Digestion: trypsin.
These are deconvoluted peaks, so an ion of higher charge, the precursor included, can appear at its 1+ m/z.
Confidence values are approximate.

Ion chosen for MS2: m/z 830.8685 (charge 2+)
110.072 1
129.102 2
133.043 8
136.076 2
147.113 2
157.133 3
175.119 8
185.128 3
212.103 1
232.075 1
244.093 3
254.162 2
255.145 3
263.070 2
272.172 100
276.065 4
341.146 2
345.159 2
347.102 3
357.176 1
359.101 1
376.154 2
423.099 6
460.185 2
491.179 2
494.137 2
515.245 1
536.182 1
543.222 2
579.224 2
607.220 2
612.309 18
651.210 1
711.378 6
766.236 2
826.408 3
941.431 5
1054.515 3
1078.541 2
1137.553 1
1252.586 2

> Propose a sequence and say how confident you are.
IAC[+57.0215]DM[+15.9949]LDDVPAGDPR (high, 99%)

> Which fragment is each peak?
y1 = 175.119, y2 = 272.172, y6 = 612.309, y7 = 711.378, y8 = 826.408, y9 = 941.431, y10 = 1054.515, b2 = 185.128, b3 = 345.159, b4 = 460.185, b5 = 607.220, y2-H2O = 254.162, y2-NH3 = 255.145, y11-CH4SO = 1137.553, y12-CH4SO = 1252.586, b5-CH4SO = 543.222, a2 = 157.133, a5 = 579.224, int. AC[+57.0215] = 232.075, int. AGD = 244.093, int. DM[+15.9949] = 263.070, int. C[+57.0215]D = 276.065, int. PAGD = 341.146, int. AC[+57.0215]D = 347.102, int. DM[+15.9949]L = 376.154, int. C[+57.0215]DM[+15.9949] = 423.099, int. DM[+15.9949]LD = 491.179, int. AC[+57.0215]DM[+15.9949] = 494.137, int. C[+57.0215]DM[+15.9949]L = 536.182, immonium C(cam) = 133.043

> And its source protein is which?
LOW QUALITY PROTEIN: nuclear pore complex protein Nup133 (LOC118275776, A0A9R0DQW6, Spodoptera frugiperda), residues 552 to 566; it is shared, with other genes numbering 1.

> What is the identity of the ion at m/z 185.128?
What appears at m/z 185.128 is b2, namely the first 2 residues (IA), charge 1+.